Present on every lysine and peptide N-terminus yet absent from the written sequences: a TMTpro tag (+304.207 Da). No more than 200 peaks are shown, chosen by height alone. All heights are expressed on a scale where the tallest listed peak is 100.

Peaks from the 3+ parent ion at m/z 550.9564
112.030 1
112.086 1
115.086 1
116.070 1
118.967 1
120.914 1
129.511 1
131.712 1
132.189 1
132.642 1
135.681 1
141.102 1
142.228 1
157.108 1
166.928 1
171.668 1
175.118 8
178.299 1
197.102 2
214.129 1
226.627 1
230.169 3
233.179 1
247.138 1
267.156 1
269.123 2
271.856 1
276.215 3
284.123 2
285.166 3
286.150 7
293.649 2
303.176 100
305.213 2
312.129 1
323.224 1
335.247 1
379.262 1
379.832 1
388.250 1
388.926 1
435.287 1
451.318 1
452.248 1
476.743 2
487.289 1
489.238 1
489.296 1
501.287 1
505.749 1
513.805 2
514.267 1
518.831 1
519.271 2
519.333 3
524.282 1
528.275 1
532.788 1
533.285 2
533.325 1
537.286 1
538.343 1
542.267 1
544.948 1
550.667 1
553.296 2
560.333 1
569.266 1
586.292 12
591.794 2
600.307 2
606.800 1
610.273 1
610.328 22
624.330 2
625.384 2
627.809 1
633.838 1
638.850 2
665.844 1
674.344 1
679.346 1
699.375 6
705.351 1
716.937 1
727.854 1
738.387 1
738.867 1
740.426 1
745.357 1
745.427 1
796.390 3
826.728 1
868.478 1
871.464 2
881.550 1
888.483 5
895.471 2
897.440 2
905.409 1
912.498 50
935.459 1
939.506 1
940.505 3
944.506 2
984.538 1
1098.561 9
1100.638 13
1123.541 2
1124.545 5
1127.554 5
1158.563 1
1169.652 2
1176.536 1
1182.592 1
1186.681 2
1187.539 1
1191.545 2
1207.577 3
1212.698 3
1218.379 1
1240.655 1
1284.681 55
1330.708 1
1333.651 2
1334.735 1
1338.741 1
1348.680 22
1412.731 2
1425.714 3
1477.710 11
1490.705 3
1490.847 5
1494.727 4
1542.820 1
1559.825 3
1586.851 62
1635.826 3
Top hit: M(+15.99)TADGRLPADQR (0.99)
PTMs: oxidation on M1
Calculated monoisotopic mass: 1649.8480 Da
Bonds covered: 9 of 11
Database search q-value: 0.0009
Taxon: Mus musculus
What each peak is: imm(R-NH3) at 112.09, y1-H2O at 157.11, y1 at 175.12, int GR at 214.13, int PAD at 284.12, y2-H2O at 285.17, y2-NH3 at 286.15, y5++ at 293.65, y2 at 303.18, tag ion at 305.21, b1 at 452.25, b6++ at 476.74, y4 at 489.24, b2-CH4SO at 489.30, y9-NH3++ at 505.75, y9++ at 514.27, b7-H2O++ at 524.28, b7++ at 533.29, parent-H2O+++ at 544.95, b2 at 553.30, b3-CH4SO at 560.33, y5-NH3 at 569.27, y5 at 586.29, y11-NH3++ at 591.79, y11++ at 600.31, b3 at 624.33, b10-H2O++ at 665.84, y6 at 699.38, b11++ at 738.87, b6-CH4SO at 888.48, y8-NH3 at 895.47, y8 at 912.50, b6-NH3 at 935.46, y10 at 1098.56, b9-CH4SO at 1169.65, y11-NH3 at 1182.59, b10-CH4SO at 1284.68, b10 at 1348.68, b11-CH4SO at 1412.73

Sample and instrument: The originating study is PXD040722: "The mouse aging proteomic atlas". Origin (species): Mus musculus. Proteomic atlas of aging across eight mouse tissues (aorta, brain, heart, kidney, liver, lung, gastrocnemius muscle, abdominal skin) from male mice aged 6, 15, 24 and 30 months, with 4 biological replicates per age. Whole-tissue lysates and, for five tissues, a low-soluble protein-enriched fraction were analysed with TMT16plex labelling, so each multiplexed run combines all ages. Recorded for this sample: strain: C57BL/6J; genotype: wild type; mixed in run: ages 6, 15, 24 and 30 months. Digest: trypsin. MS/MS acquired on Orbitrap Fusion Lumos.